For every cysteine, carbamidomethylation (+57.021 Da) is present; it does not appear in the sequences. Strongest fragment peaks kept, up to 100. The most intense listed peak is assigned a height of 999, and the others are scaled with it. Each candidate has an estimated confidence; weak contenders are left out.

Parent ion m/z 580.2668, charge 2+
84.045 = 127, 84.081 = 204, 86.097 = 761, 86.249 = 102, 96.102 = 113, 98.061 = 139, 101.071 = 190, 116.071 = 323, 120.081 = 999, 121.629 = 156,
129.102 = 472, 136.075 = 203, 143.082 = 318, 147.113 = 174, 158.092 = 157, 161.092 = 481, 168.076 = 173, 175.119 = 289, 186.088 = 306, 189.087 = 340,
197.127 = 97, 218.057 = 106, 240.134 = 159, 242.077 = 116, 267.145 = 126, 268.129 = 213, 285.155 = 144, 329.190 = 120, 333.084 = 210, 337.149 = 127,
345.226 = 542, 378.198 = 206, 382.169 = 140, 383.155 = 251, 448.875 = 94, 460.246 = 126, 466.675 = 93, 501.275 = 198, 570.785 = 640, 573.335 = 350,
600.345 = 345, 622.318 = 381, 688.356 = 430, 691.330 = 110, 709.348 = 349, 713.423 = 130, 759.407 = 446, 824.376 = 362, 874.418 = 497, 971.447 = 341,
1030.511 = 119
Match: STFDSPFGSSK
How sure: near certain
Mods: none | Mass error: -0.2 ppm | Matched intensity: 32% | Backbone bonds with an ion: 6 of 10 | Protein match: Cytochrome b-c1 complex subunit Rieske, mitochondrial (ASPBRDRAFT_114846, A0A1L9UZM5) | Organism: Aspergillus brasiliensis | Order taken from the database: S1-T2, P6-F7, G8-S10
Peak identities: 120.08 imm. F, 161.09 a2, 129.10 y1-18, 622.32 y6, 824.38 y8, 709.35 y7, 971.45 y9, 189.09 b2, 378.20 y4, 84.08 imm. K-17, 147.11 y1

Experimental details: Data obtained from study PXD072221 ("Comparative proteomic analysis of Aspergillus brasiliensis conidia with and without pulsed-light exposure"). The analysed material came from Aspergillus brasiliensis CBS 101740. Shotgun proteomics compared Aspergillus brasiliensis conidia exposed to a high-fluence pulsed-light treatment (xenon lamp) with untreated conidia, to assess molecular alterations such as oxidative damage. Four biological replicates per condition, label-free. Recorded for this sample: strain: CBS 101740; material: conidia; treatment: pulsed light; dose: 1.24 J/cm2. Digest: trypsin. Spectra from Q Exactive HF.